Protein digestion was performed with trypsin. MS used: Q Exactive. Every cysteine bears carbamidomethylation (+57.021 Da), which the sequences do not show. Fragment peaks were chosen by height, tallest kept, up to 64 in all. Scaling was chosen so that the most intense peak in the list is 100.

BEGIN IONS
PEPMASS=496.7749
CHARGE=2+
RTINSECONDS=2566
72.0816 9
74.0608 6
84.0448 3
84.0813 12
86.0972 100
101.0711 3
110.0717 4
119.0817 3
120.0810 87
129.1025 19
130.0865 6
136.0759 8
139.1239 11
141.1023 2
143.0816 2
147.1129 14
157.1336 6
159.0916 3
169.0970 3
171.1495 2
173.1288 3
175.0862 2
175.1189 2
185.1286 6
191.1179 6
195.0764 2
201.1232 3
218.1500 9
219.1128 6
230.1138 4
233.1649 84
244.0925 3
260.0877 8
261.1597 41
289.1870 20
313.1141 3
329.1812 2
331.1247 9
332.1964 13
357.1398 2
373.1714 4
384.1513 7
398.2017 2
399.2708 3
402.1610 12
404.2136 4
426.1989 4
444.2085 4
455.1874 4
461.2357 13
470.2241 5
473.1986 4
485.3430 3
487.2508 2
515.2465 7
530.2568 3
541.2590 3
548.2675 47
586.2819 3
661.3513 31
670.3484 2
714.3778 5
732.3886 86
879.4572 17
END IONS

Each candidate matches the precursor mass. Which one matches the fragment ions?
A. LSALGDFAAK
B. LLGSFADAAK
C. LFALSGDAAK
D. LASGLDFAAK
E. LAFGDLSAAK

Choose C, LFALSGDAAK. b and y ion matches: 5 for A, 5 for B, 11 for C, 6 for D and 7 for E.

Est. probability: 99%
What each peak is:
84.0813 imm. K-NH3
86.0972 imm. L/I
120.0810 imm. F
129.1025 y1-H2O
130.0865 y1-NH3
143.0816 internal AA
147.1129 y1
157.1336 internal AL-CO
185.1286 internal AL
191.1179 internal FA-CO
201.1232 y2-NH3
218.1500 y2
219.1128 internal FA
233.1649 a2
244.0925 internal GDA
260.0877 internal SGD
261.1597 b2
289.1870 y3
329.1812 internal ALSG
331.1247 internal SGDA
332.1964 b3
373.1714 internal LSGD
404.2136 y4
444.2085 y5-NH3
461.2357 y5
530.2568 y6-H2O
548.2675 y6
661.3513 y7
714.3778 y8-H2O
732.3886 y8
879.4572 y9